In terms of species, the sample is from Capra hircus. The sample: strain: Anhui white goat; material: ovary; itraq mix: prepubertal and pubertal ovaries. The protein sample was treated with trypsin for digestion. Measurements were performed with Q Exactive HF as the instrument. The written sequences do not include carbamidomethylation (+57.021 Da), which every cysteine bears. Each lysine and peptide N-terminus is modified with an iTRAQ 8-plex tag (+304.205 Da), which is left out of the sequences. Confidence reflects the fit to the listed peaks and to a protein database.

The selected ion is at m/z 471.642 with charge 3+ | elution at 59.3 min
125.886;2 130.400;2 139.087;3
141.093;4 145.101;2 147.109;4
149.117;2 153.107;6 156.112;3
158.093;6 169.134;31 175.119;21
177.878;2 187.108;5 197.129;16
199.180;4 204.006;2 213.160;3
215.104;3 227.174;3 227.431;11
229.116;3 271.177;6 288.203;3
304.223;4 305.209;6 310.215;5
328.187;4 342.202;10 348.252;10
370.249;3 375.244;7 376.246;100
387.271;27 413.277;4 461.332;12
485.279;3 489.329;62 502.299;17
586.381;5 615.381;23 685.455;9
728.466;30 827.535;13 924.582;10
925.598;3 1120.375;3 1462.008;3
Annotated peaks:
* 175.12 = y1 +R
* 288.20 = y2 +L
* 387.27 = y3 +V
* 502.30 = y4 +D
* 615.38 = y5 +L
* 728.47 = y6 +L
* 827.54 = y7 +V
* 924.58 = y8 +P
* 376.25 = b1 +A
* 489.33 = b2 +I
* 586.38 = b3 +P
* 685.46 = b4 +V
* 158.09 = y1-17
* 271.18 = y2-17
* 370.25 = y3-17
* 348.25 = a1
* 461.33 = a2
* 169.13 = internal-PV-28
* 187.11 = internal-DV-28
* 197.13 = internal-PV
* 199.18 = internal-LL-28
* 213.16 = internal-VL
* 215.10 = internal-DV
* 227.17 = internal-LL
* 229.12 = internal-LD
* 328.19 = internal-LDV
* 342.20 = internal-LLD
* 305.21 = whole tag
Best hit: AIPVLLDVLR - 99%
Calculated monoisotopic mass: 1411.9069 Da | Intensity explained: 86% | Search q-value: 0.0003 | Observed mass: 1411.904 Da